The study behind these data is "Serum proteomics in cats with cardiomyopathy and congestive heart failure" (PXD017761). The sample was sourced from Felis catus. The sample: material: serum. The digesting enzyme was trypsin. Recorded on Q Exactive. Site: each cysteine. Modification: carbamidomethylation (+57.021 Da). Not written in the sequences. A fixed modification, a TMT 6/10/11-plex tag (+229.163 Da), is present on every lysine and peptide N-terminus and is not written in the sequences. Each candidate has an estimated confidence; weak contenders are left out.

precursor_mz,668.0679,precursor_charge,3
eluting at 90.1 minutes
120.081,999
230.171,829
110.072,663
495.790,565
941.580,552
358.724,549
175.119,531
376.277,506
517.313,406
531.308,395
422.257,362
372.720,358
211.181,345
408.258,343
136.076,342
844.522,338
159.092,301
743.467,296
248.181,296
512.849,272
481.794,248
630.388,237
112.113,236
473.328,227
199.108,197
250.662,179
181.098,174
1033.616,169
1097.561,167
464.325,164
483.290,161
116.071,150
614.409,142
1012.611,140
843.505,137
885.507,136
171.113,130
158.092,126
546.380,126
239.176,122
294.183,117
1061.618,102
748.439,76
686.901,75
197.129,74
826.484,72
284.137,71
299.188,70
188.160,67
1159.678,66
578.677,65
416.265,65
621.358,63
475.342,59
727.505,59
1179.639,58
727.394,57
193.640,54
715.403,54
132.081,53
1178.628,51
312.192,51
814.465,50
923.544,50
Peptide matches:
1. RNPFVFAPTLLTVAAR	99%
PTMs: only the fixed ones; Calculated mass: 2001.1727 Da; Share of listed intensity explained: 56%; Backbone bonds with an ion: 13 of 15; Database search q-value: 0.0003; Measured neutral mass: 2001.182 Da; Order taken from the database: V13-A15
Annotation:
120.081,999 immonium F
230.171,829 intact tag
110.072,663 none
495.790,565 b6++
941.580,552 y9
358.724,549 none
175.119,531 y1
376.277,506 none
517.313,406 y5
531.308,395 b7++
422.257,362 b5++
372.720,358 b4++
211.181,345 none
408.258,343 none
136.076,342 none
844.522,338 y8
159.092,301 none
743.467,296 y7
248.181,296 none
512.849,272 none
481.794,248 none
630.388,237 y6
112.113,236 none
473.328,227 none
199.108,197 internal PT
250.662,179 b2++
181.098,174 internal PT-H2O
1033.616,169 a7
1097.561,167 none
464.325,164 none
483.290,161 b2-NH3
116.071,150 none
614.409,142 none
1012.611,140 y10
843.505,137 b5
885.507,136 none
171.113,130 internal VA
158.092,126 y1-NH3
546.380,126 none
239.176,122 none
294.183,117 internal PTL-H2O
1061.618,102 b7
748.439,76 none
686.901,75 b10++
197.129,74 none
826.484,72 b5-NH3
284.137,71 none
299.188,70 b3++
188.160,67 none
1159.678,66 y11
578.677,65 none
416.265,65 y4
621.358,63 b9-H2O++
475.342,59 none
727.505,59 none
1179.639,58 none
727.394,57 none
193.640,54 b1++
715.403,54 none
132.081,53 none
1178.628,51 none
312.192,51 internal PTL
814.465,50 none
923.544,50 none